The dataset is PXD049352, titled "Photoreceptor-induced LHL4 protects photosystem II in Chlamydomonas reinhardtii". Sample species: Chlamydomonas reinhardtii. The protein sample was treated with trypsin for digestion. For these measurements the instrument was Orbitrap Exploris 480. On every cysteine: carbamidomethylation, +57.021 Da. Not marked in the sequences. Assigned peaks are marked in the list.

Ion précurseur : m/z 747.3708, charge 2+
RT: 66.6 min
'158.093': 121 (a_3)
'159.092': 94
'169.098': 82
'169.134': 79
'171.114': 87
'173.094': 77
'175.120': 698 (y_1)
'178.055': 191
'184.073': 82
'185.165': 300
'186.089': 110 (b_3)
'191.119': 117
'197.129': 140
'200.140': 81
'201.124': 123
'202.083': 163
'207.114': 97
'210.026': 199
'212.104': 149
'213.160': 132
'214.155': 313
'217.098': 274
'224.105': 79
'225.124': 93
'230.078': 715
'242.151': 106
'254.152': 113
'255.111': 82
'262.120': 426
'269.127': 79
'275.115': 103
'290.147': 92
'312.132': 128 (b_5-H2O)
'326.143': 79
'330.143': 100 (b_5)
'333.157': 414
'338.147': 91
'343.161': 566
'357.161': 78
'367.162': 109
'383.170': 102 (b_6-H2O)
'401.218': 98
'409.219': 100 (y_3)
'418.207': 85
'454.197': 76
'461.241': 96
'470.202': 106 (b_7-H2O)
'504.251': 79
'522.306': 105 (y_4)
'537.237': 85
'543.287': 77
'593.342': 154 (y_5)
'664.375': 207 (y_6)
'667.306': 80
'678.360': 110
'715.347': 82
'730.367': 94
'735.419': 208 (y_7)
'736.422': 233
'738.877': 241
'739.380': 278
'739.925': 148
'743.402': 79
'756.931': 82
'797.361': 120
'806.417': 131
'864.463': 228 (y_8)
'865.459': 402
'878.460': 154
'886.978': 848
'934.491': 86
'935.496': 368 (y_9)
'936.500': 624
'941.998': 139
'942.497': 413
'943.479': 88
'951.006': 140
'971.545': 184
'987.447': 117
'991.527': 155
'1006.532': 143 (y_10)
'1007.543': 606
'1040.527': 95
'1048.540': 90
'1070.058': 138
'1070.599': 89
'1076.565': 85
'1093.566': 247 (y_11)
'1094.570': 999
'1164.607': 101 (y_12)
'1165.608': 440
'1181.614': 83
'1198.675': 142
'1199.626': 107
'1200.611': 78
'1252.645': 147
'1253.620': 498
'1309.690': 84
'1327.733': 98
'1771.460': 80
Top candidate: GGAGSASAAEAAALSFR
Probability correct: 0.99
Modified residues: none
Theoretical neutral mass: 1492.7270 Da
Matched intensity: 17%
Source protein: SET domain-containing protein (CHLRE_08g368700v5, A0A2K3DH51)
Position in protein: 485-501
Measured neutral mass: 1492.727 Da
Stretches of unproven order: G1-A3, G4-S5, S15-F16